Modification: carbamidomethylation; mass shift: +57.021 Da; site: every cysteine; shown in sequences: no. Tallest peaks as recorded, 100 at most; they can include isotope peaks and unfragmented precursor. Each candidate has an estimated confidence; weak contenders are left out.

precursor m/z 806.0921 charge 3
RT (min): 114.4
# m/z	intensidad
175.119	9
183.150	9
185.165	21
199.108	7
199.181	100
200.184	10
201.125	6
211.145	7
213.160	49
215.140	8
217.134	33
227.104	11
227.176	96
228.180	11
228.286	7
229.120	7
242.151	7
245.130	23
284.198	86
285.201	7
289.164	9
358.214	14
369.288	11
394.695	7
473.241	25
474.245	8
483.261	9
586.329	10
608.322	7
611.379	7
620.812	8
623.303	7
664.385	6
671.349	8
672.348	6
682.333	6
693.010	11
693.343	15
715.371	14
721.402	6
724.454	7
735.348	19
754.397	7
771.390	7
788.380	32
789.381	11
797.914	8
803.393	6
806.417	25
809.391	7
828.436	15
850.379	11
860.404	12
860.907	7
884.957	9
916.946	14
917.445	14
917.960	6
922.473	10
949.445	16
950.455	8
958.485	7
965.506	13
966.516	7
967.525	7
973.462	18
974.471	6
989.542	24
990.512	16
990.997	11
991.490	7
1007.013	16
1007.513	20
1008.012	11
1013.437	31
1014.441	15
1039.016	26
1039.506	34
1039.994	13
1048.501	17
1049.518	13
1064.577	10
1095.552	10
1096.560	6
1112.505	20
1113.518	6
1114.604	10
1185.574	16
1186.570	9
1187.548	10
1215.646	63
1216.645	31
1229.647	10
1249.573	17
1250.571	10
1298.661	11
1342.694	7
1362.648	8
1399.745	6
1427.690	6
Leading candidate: LILPFLDIELHVYDLGM[Oxidation]ENR
Conf.: 50%
Could also be: LIIPFLDIELHVYDLGM[Oxidation]ENR 50%
These differ only by I and L, which have the same mass.
Identified fragments for the first candidate: y1+ (175.12) | a2+ (199.18) | a2+ iso1 (200.18) | b2+ (227.18) | b2+ iso1 (228.18) | y2+ (289.16) | int. LPF (358.21) | int. PFLD (473.24) | int. PFLD iso1 (474.25) | int. PFLDI (586.33) | y6-CH4SO+ (671.35) | y6-CH4SO+ iso1 (672.35) | y17+++ (693.01) | y17+++ iso1 (693.34) | int. PFLDIE (715.37) | y6+ (735.35) | y7+ (850.38) | y14++ (860.40) | y14++ iso1 (860.91) | y15++ (916.95) | y15++ iso1 (917.45) | y8-CH4SO+ (949.45) | y8-CH4SO+ iso1 (950.46) | y17-CH4SO++ (1007.01) | y17-CH4SO++ iso1 (1007.51) | y17-CH4SO++ iso2 (1008.01) | y8+ (1013.44) | y8+ iso1 (1014.44) | y17++ (1039.02) | y18++ (1095.55) | y9+ (1112.51) | y10-CH4SO+ (1185.57) | y10-CH4SO+ iso1 (1186.57) | y10+ (1249.57) | y10+ iso1 (1250.57) | y11+ (1362.65) | y12-CH4SO+ (1427.69)

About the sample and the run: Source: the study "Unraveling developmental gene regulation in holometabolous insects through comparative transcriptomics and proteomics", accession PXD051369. organism=Bombyx mori. Experimental condition: material: whole animal; time: pupa, day 3 post-pupation; stage: pupa. Enzyme used for proteolysis: trypsin. Instrument: Orbitrap Exploris 480 (fragmentation by HCD).